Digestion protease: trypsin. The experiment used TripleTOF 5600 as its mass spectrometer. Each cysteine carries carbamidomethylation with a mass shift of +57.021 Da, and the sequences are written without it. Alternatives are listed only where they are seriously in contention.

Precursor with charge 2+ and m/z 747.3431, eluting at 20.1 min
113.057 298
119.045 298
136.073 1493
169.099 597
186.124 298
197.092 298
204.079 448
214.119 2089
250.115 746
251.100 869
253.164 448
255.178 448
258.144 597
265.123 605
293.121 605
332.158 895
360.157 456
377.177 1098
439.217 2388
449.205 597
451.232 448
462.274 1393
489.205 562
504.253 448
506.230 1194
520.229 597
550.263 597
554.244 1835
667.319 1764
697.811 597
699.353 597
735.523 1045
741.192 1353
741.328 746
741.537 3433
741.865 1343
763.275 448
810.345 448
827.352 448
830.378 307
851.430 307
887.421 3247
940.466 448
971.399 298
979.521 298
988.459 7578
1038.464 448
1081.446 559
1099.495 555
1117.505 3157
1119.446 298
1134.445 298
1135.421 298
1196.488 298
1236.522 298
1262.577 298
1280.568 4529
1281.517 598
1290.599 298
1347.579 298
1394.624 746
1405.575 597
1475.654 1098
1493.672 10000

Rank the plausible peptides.
VNYETGYIDYEK, probability 0.99

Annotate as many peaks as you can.
imm. Y at 136.073, a2 at 186.124, b2-NH3 at 197.092, b2 at 214.119, y2-H2O at 258.144, b3-NH3 at 360.157, b3 at 377.177, y3 at 439.217, int GYID at 449.205, b4-NH3 at 489.205, b4 at 506.230, y4 at 554.244, y5 at 667.319, y11^2 at 697.811, b7-NH3 at 810.345, b7 at 827.352, y6 at 830.378, y7 at 887.421, y8 at 988.459, y9-H2O at 1099.495, y9 at 1117.505, y10-H2O at 1262.577, y10 at 1280.568, b11 at 1347.579, y11 at 1394.624, precursor at 1493.672

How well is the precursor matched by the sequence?
The error is -0.4 ppm, given a calculated m/z of 747.3434.

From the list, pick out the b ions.
b2, b3, b4, b7 and b11.